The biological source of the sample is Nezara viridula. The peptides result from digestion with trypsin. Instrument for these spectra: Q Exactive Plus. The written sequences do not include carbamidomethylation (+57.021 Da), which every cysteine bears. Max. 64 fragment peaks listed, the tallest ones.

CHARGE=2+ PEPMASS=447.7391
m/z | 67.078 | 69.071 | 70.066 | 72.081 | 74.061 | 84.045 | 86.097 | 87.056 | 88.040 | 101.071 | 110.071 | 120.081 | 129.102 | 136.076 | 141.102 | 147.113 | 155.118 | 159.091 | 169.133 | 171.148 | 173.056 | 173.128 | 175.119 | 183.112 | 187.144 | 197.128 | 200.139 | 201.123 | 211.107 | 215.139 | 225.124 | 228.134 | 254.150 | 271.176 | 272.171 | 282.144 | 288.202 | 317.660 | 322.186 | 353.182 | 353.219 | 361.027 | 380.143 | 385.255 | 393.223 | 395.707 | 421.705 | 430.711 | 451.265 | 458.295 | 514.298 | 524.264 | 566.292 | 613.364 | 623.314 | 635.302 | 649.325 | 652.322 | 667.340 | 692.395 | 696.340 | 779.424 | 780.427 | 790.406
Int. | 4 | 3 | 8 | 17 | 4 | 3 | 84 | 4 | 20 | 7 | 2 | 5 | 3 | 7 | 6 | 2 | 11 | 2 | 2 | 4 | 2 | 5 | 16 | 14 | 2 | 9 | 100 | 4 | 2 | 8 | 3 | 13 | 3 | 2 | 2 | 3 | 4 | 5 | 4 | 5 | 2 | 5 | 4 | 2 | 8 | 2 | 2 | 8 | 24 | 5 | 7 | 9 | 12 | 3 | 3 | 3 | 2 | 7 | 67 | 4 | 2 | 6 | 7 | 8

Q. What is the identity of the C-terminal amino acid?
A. It is arginine (R).

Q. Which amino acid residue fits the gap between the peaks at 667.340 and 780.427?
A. The interval measures 113.087 and matches leucine or isoleucine (L/I), residue mass 113.084.

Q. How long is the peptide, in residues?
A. Length: 7 residues.

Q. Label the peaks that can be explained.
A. y1 (175.119) | y2 (288.202) | y3 (451.265) | y4 (566.292) | y5 (667.340) | y6 (780.427) | b2 (228.134) | y2-NH3 (271.176) | y5-H2O (649.325) | b2-NH3 (211.107) | a1 (87.056) | a2 (200.139) | internal-IT-CO (187.144) | internal-IT-H2O (197.128) | internal-IT (215.139) | internal-TDY (380.143) | immonium T (74.061) | immonium L/I (86.097) | immonium D (88.040) | immonium Y (136.076)

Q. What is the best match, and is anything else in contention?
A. NITDYIR, probability 99%

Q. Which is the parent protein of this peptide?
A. Uncharacterized protein (NEZAVI_LOCUS849, A0A9P0E6S1), residues 59 to 65.

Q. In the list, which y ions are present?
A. y1, y2, y3, y4, y5 and y6.